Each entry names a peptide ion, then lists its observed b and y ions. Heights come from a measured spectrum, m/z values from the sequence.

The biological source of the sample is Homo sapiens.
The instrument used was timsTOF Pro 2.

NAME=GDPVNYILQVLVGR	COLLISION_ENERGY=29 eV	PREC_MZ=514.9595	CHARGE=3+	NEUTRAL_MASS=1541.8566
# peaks
232.140  768 (y2) | 270.108  793 (b3) | 331.209  999 (y3) | 444.293  570 (y4) | 543.361  619 (y5) | 646.283  561 (b6) | 671.420  471 (y6) | 784.504  264 (y7) | 872.451  892 (b8) | 897.588  206 (y8) |
1174.694  314 (y10)
$$$$

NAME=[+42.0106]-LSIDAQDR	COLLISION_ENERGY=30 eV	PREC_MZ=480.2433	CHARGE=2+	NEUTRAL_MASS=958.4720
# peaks
243.134  140 (b2) | 489.242  437 (y4) | 604.269  947 (y5) | 717.353  999 (y6) | 785.368  92 (b7)
$$$$

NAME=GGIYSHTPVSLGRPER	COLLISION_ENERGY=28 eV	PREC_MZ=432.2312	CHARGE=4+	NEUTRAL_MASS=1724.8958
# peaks
401.214  410 (y3) | 407.730  627 (y7^2) | 457.264  875 (y8^2) | 505.791  670 (y9^2) | 556.315  999 (y10^2) | 557.315  813 (y4) | 614.337  285 (y5) | 624.844  993 (y11^2) | 668.360  800 (y12^2) | 749.892  577 (y13^2) |
814.453  360 (y7) | 913.521  304 (y8) | 1010.574  298 (y9)
$$$$

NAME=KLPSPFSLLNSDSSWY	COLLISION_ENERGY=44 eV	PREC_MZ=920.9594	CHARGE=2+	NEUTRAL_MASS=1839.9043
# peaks
368.160  536 (y2) | 426.271  999 (b4) | 455.193  229 (y3) | 657.251  548 (y5) | 670.392  385 (b6) | 757.424  301 (b7) | 858.326  463 (y7) | 870.508  391 (b8) | 971.411  523 (y8) | 983.592  385 (b9) |
1097.635  421 (b10) | 1171.527  54 (y10) | 1184.667  259 (b11) | 1299.694  475 (b12) | 1386.726  180 (b13) | 1415.648  132 (y12) | 1473.758  193 (b14) | 1599.733  319 (y14)
$$$$

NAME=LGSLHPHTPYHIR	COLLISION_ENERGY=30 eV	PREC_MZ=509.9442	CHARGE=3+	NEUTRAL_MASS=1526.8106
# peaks
679.360  617 (y11^2) | 685.378  583 (y5) | 707.871  999 (y12^2) | 742.399  469 (b7) | 786.426  825 (y6) | 1020.537  537 (y8)
$$$$

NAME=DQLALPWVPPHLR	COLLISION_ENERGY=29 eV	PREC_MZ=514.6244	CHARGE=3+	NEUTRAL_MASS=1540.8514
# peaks
357.177  522 (b3) | 428.214  477 (b4) | 501.288  619 (y8^2) | 522.315  329 (y4) | 541.298  272 (b5) | 619.367  999 (y5) | 638.351  414 (b6) | 718.436  397 (y6) | 1001.568  329 (y8)
$$$$